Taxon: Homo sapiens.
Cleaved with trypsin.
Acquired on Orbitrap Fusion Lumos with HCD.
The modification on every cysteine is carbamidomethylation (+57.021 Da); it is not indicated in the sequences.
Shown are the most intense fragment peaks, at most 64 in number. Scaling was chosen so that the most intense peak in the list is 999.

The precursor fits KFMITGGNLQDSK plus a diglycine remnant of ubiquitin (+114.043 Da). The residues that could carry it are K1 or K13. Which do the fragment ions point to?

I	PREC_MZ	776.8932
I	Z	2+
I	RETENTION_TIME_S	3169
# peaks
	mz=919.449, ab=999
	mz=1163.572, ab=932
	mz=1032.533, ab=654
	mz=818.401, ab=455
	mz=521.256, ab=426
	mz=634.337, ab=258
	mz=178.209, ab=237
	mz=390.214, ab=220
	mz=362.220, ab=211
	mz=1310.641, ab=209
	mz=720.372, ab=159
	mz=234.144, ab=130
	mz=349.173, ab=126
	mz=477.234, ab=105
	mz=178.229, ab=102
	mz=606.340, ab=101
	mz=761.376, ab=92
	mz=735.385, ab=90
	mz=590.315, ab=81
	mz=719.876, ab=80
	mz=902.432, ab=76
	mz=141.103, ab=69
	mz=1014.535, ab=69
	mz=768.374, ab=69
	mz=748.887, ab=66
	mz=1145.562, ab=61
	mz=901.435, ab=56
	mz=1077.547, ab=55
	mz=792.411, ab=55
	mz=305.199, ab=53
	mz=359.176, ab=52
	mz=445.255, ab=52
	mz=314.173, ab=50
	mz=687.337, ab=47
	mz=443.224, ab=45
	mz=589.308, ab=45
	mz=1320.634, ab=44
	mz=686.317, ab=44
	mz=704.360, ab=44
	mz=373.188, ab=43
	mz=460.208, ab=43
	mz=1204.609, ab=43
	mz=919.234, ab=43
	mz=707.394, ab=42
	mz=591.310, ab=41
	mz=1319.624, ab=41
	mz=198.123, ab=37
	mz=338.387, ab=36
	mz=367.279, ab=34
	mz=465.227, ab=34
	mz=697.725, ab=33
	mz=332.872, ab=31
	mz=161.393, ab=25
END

The modification must be on K1, not on K13, to fit y9 at 919.449, y10 at 1032.533 and y11 at 1163.572. The site turns out to be K1: K[+114.0429]FMITGGNLQDSK.

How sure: 99%
Peak annotations:
919.449 y9
1163.572 y11
1032.533 y10
818.401 y8
521.256 b3
634.337 b4
390.214 b2
362.220 a2
1310.641 y12
234.144 y2
349.173 y3
477.234 y4
606.340 a4
761.376 y7
735.385 b5
590.315 y5
902.432 y9-NH3
1014.535 y10-H2O
768.374 prec-NH3^2
1145.562 y11-H2O
901.435 y9-H2O
792.411 b6
687.337 y6-NH3
1320.634 b11 13C
704.360 y6
373.188 b2-NH3
460.208 y4-NH3
1204.609 b10
707.394 a5
1319.624 b11